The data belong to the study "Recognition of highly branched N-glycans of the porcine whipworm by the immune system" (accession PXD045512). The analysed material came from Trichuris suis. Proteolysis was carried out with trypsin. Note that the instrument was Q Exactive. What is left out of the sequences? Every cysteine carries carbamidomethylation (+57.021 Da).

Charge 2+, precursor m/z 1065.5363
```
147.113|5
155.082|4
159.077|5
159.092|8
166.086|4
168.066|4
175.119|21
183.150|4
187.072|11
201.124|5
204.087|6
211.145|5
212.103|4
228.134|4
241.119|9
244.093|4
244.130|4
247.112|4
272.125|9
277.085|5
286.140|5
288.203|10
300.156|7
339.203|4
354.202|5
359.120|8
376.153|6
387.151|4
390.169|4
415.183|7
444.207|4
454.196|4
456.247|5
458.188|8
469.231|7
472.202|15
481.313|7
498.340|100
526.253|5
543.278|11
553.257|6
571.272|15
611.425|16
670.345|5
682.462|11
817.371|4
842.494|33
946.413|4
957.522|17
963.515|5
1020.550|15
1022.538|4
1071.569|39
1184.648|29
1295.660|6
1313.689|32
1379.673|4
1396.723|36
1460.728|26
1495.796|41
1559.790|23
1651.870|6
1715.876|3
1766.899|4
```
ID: DALDGVVM(ox)ELNDCALPLLR, 99%
Modified residues: oxidation on M8
Bond coverage: 16 of 18
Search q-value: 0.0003
From protein: Malate dehydrogenase (M513_08209, A0A085N797)
Neutral mass: 2129.058 Da
Assignments:
```
147.113|5 "?"
155.082|4 "?"
159.077|5 "a2"
159.092|8 "?"
166.086|4 "?"
168.066|4 "?"
175.119|21 "y1"
183.150|4 "int LP-CO"
187.072|11 "b2"
201.124|5 "?"
204.087|6 "?"
211.145|5 "int LP"
212.103|4 "?"
228.134|4 "int LN"
241.119|9 "?"
244.093|4 "?"
244.130|4 "?"
247.112|4 "int VM(ox)"
272.125|9 "int DGV"
277.085|5 "int M(ox)E"
286.140|5 "int LDG"
288.203|10 "y2"
300.156|7 "b3"
339.203|4 "?"
354.202|5 "?"
359.120|8 "?"
376.153|6 "int VM(ox)E"
387.151|4 "?"
390.169|4 "int M(ox)EL"
415.183|7 "b4"
444.207|4 "a5"
454.196|4 "b5-H2O"
456.247|5 "?"
458.188|8 "?"
469.231|7 "?"
472.202|15 "b5"
481.313|7 "y4-NH3"
498.340|100 "y4"
526.253|5 "?"
543.278|11 "a6"
553.257|6 "b6-H2O"
571.272|15 "b6"
611.425|16 "y5"
670.345|5 "b7"
682.462|11 "y6"
817.371|4 "b8"
842.494|33 "y7"
946.413|4 "b9"
957.522|17 "y8"
963.515|5 "?"
1020.550|15 "?"
1022.538|4 "?"
1071.569|39 "y9"
1184.648|29 "y10"
1295.660|6 "?"
1313.689|32 "y11"
1379.673|4 "?"
1396.723|36 "y12-CH4SO"
1460.728|26 "y12"
1495.796|41 "y13-CH4SO"
1559.790|23 "y13"
1651.870|6 "?"
1715.876|3 "y15"
1766.899|4 "?"
```